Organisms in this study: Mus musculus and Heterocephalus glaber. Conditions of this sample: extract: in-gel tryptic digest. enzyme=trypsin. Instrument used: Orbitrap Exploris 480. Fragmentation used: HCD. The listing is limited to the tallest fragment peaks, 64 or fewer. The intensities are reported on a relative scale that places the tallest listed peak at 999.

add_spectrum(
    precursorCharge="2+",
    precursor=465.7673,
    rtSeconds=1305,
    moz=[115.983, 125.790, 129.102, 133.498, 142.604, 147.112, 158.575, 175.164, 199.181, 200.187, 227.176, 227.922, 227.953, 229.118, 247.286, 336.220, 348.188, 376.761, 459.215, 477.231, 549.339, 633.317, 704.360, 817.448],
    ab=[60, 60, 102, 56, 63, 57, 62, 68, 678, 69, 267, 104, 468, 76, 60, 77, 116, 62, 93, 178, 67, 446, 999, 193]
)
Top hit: ILNLSGGEK [more likely than not]
Assignments: y(1)-H2O 129.102 | y(1) 147.112 | a(2) 199.181 | a(2)+i 200.187 | b(2) 227.176 | y(5)-H2O 459.215 | y(5) 477.231 | y(7) 704.360 | y(8) 817.448